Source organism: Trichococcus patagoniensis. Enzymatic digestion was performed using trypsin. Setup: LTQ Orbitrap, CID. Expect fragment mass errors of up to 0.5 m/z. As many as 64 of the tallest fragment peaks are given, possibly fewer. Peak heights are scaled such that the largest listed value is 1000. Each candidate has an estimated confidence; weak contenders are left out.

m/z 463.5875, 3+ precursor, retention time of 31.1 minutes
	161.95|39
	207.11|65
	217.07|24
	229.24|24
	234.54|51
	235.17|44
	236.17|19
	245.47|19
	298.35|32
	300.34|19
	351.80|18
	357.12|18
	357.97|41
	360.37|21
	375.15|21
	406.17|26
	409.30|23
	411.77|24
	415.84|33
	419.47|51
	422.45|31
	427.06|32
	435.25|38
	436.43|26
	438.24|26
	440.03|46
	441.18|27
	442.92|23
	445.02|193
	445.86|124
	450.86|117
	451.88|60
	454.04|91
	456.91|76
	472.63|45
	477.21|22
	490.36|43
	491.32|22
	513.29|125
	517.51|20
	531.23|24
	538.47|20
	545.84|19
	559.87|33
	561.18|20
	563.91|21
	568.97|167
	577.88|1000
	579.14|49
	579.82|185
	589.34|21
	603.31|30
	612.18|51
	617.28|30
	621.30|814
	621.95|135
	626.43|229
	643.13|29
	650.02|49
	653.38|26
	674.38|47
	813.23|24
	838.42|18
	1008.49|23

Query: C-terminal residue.
Lysine [K].

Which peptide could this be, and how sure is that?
{"FSELTHLDVISK": "99%"}

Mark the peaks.
577.88 -> y10²⁺ | 621.30 -> y11²⁺ | 568.97 -> y10-H2O²⁺ | 513.29 -> y9²⁺ | 456.91 -> y8²⁺ | 207.11 -> a2 | 674.38 -> y6 | 235.17 -> b2 | 477.21 -> b4

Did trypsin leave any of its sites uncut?
None.

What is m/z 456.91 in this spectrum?
At m/z 456.91: y8²⁺, corresponding to the last 8 residues (THLDVISK), charge 2+.

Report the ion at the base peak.
For m/z 577.88, the assignment is y10²⁺: the last 10 residues (ELTHLDVISK), charge 2+.

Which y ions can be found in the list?
y6, y8, y9, y10 and y11.